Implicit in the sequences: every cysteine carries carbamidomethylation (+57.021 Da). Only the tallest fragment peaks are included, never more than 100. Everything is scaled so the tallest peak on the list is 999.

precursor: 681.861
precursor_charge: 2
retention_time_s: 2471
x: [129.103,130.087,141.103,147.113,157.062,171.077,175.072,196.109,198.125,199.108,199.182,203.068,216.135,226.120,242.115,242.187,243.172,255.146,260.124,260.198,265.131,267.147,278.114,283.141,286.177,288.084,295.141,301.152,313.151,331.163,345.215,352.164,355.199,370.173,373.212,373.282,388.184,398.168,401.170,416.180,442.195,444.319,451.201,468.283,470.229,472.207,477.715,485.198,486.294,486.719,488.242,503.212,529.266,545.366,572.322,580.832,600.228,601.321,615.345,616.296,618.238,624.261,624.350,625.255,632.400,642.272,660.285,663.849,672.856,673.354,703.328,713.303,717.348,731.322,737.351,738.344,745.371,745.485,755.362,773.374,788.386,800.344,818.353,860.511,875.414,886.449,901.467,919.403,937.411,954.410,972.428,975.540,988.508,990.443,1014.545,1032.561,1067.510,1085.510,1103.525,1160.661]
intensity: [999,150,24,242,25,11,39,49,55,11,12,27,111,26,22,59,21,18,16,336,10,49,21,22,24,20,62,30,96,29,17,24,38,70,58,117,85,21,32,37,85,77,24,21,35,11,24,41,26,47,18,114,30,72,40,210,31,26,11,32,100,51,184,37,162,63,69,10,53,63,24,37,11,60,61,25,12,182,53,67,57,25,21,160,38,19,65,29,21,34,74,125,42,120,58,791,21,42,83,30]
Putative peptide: DSKGDDLSTAILK (prob. 0.99)
Monoisotopic mass: 1361.7038 Da
Matched intensity: 79%
Backbone bonds with an ion: 12 of 12
Protein's organism: Homo sapiens
Residues whose order the peaks leave open: none
Fragment assignments: 129.103 (y1-H2O), 130.087 (y1-NH3), 147.113 (y1), 175.072 (a2), 198.125 (int. SK-H2O), 203.068 (b2), 216.135 (int. SK), 242.115 (int. STA-H2O), 242.187 (y2-H2O), 243.172 (y2-NH3), 260.124 (int. STA), 260.198 (y2), 286.177 (int. TAI), 288.084 (int. GDD), 301.152 (int. KGD), 313.151 (b3-H2O), 331.163 (b3), 370.173 (b4-H2O), 373.212 (int. LSTA), 373.282 (y3), 388.184 (b4), 401.170 (b8-NH3^2+), 416.180 (int. KGDD), 444.319 (y4), 451.201 (b9-H2O^2+), 485.198 (b5-H2O), 486.719 (b10-H2O^2+), 503.212 (b5), 545.366 (y5), 572.322 (y11-NH3^2+), 580.832 (y11^2+), 600.228 (b6-H2O), 615.345 (y12-H2O^2+), 618.238 (b6), 624.350 (y12^2+), 632.400 (y6), 672.856 (parent-H2O^2+), 673.354 (parent-NH3^2+), 703.328 (a7), 731.322 (b7), 745.485 (y7), 800.344 (b8-H2O), 818.353 (b8), 860.511 (y8), 919.403 (b9), 972.428 (b10-H2O), 975.540 (y9), 990.443 (b10), 1014.545 (y10-H2O), 1032.561 (y10), 1085.510 (b11-H2O), 1103.525 (b11), 1160.661 (y11)

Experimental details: The biological material was derived from Homo sapiens. Which fragmentation method? HCD.